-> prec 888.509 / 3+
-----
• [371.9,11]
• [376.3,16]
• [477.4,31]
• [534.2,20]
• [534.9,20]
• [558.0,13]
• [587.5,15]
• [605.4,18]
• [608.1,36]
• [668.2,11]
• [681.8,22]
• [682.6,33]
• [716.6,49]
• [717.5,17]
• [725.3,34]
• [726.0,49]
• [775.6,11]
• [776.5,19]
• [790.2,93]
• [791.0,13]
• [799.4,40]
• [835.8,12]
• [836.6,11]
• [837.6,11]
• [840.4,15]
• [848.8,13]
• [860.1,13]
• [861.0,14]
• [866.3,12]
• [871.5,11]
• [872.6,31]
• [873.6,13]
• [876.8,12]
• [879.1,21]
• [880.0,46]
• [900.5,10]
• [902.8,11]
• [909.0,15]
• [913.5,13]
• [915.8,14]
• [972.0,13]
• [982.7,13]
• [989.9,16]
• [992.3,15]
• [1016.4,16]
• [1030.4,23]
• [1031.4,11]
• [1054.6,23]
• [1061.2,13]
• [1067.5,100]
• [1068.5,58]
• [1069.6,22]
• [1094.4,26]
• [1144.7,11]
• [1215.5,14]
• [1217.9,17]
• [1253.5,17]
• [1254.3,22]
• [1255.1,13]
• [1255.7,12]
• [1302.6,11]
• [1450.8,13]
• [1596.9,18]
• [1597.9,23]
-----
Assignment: [+229.1629]-K[+229.1629]LPLGFTFSFPC[+125.0477]HQTK[+229.1629] (prob. 99%)
Modifications: a TMT 6/10/11-plex tag on the N-terminus, a TMT 6/10/11-plex tag on K1, N-ethylmaleimide on C12 and a TMT 6/10/11-plex tag on K16
Chemical formula: C118[13C]12H198N25[15N]3O29S
Backbone bonds with an ion: 9 of 15
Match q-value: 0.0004
Species: Mus musculus
Annotation: 371.9 y4^2+; 376.3 y1; 477.4 y2; 534.2 y6^2+; 558.0 b6^2+; 587.5 b1; 605.4 y3; 608.1 y7^2+ or b7^2+; 725.3 y9^2+ or b9^2+; 775.6 y10^2+; 790.2 b10-H2O^2+; 799.4 b10^2+; 848.8 y11^2+; 982.7 y14^2+; 1067.5 y6; 1068.5 y6 isotope; 1094.4 b14^2+; 1144.7 b15^2+; 1596.9 b10

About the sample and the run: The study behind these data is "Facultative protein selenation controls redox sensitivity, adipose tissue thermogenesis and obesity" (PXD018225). Organism of origin: Mus musculus. Digest: trypsin. The instrument in this experiment was LTQ Orbitrap Velos; ions were fragmented by CID. MS2 resolution: low (0.5 m/z tolerance).